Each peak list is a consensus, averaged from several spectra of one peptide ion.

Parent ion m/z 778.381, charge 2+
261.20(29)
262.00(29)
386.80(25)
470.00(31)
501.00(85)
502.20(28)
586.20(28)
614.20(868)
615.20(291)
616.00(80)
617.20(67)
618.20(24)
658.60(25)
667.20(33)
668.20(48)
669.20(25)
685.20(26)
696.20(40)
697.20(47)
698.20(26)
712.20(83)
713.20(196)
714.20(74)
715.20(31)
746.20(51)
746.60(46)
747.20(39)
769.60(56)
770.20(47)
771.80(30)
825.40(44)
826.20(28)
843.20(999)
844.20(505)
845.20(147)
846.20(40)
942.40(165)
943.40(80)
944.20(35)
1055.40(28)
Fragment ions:
- 262.00: y2
- 470.00: y4
- 501.00: b4
- 586.20: a5
- 614.20: b5
- 615.20: b5 M+1
- 617.20: y5
- 618.20: y5 M+1
- 696.20: b6-NH3
- 713.20: b6
- 714.20: b6 M+1
- 746.20: y6
- 843.20: y7
- 844.20: y7 M+1
- 942.40: y8
- 943.40: y8 M+1
- 1055.40: y9
Peptide candidates:
1) Q[Gln->pyro-Glu]QFNLVPEFAHDK	99%
PTMs: cyclisation to pyroglutamate on Q1; Elemental formula: C72H102N18O21; Explained intensity: 78%; Bond coverage: 7 of 12

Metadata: The sample originates from Danio rerio. These are CID spectra. The fragment scans are low resolution (about ±0.5 m/z).